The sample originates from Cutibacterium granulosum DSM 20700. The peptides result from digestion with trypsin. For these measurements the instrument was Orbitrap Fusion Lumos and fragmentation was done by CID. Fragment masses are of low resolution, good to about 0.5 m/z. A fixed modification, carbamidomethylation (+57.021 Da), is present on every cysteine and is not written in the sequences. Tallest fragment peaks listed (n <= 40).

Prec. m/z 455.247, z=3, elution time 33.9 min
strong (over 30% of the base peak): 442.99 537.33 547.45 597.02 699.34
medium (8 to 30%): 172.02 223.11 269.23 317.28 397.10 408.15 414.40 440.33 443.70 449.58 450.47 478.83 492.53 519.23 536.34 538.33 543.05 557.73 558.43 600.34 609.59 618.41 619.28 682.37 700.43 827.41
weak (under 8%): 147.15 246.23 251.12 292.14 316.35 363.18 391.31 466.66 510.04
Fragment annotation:
y5+ 537.33
b7+ 699.34
y10++ 547.45
y11++ 597.02
prec-H2O+++ 449.58
y9++ 478.83
b8++ 414.40
b7+ 13C 700.43
b12++ 609.59
y5+ 13C 538.33
b2+ 172.02
b4+ 408.15
y4+ 440.33
b12-H2O++ 600.34
y5-H2O+ or b6-NH3+ 519.23
b6+ 536.34
b8+ 827.41
b4-NH3+ 391.31
y2+ 246.23
y1+ 147.15
Best candidate: GNVHGAYKPGHVK, confident
Modifications: none
Intensity explained: 62%
Cleavage: one end was not made by the enzyme
Order not shown by the fragments: G1-N2, G5-A6, G10-H11